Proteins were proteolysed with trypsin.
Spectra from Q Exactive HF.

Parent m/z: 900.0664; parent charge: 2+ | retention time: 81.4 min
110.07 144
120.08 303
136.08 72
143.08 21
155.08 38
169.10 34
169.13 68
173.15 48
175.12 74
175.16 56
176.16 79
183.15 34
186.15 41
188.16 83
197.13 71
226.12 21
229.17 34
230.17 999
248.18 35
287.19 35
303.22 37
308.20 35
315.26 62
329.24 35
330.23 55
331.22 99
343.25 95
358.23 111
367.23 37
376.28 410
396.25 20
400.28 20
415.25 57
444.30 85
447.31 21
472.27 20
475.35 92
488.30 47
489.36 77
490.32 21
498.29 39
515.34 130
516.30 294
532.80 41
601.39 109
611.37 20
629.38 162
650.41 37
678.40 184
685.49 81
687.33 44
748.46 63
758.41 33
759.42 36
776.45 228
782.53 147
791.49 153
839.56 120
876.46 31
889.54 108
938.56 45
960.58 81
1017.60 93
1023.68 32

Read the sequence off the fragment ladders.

The precursor at m/z 900.0664, charge 2+, has a neutral mass of 1798.118 Da.

y ions, from the C-terminus, starting at water plus a proton (19.018):
y1 376.28: +357.26 = K(+229.16)
y2 475.35: +99.07 = V
y4 685.49: +210.14 = a gap (could be L/I + P, in either order)
y5 782.53: +97.04 = P
y6 839.56: +57.03 = G
y8 1023.68: +184.12 = a gap (could be A + L/I, in either order)
From the final y ion to the full peptide (MH+): 775.45 = a gap of unknown composition

b ladder (N-terminus first), start = proton (1.007):
b1 358.23: +357.22 = Q with the terminal +229.16
b2 415.25: +57.02 = G
b3 516.30: +101.05 = T
b4 629.38: +113.08 = L/I
b5 776.45: +147.07 = F
b6 889.54: +113.09 = L/I
b7 960.58: +71.04 = A
b8 1017.60: +57.02 = G

Putting the steps together: (tmt)-QGTLFLAGP[210.14]VK(tmt). This is not a full sequence. Any L could be I.

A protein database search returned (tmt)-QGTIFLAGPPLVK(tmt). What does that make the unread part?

Gap 210.14 -> PL (210.137)
Whole peptide: calculated 1798.112 Da, measured 1798.118.

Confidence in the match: almost certain, 99%
Fragment matches:
immonium F: 120.08
int GP: 155.08
int AGP: 226.12
intact tag: 230.17
int PPL: 308.20
a1: 330.23
b1: 358.23
y1: 376.28
b2: 415.25
y2: 475.35
a3: 488.30
b3-H2O: 498.29
b3: 516.30
a4: 601.39
b4-H2O: 611.37
b4: 629.38
y4: 685.49
a5: 748.46
b5: 776.45
y5: 782.53
y6: 839.56
b6: 889.54
b7: 960.58
b8: 1017.60
y8: 1023.68